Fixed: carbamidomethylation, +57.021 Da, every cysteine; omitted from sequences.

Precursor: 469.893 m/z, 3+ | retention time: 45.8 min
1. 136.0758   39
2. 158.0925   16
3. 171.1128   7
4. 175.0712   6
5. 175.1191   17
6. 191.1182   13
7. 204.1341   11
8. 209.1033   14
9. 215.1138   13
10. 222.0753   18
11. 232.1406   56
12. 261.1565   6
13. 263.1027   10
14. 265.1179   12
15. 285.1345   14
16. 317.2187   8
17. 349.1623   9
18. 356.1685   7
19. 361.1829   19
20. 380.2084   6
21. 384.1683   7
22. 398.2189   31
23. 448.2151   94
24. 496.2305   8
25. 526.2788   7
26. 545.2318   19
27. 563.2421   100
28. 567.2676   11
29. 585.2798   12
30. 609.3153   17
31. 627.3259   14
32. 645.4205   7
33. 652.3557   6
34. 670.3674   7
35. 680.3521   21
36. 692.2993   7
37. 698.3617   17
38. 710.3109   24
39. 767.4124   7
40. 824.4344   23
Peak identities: y1 +R = 175.12; y2 +G = 232.14; y3 +E = 361.18; y4 +S = 448.22; y5 +D = 563.24; y6 +F = 710.31; b2 +IF = 261.16; b3 +H = 398.22; b5 +AG = 526.28; b6 +T = 627.33; b7 +A = 698.36; y1-NH3 = 158.09; y2-NH3 = 215.11; y5-H2O = 545.23; y6-H2O = 692.30; b3-H2O = 380.21; b6-H2O = 609.32; b7-H2O = 680.35; a7 = 670.37; int HA = 209.10; int FD = 263.10; int FH = 285.13
Shortlist:
#1 IFHAGTAFDSEGR [0.99]
Monoisotopic mass: 1406.6579 Da; Explained intensity: 71%; Bond coverage: 10 of 12; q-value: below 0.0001; From protein: phosphoribosylamine--glycine ligase (KK1_007070, A0A151U4Z1); Protein positions: 458-470; Organism: Cajanus cajan; Measured neutral mass: 1406.657 Da

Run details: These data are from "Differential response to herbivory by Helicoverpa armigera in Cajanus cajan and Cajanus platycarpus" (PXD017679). This sample is of Cajanus cajan origin. Experimental condition: material: leaf. Digestion: trypsin. Instrument used: Q Exactive HF.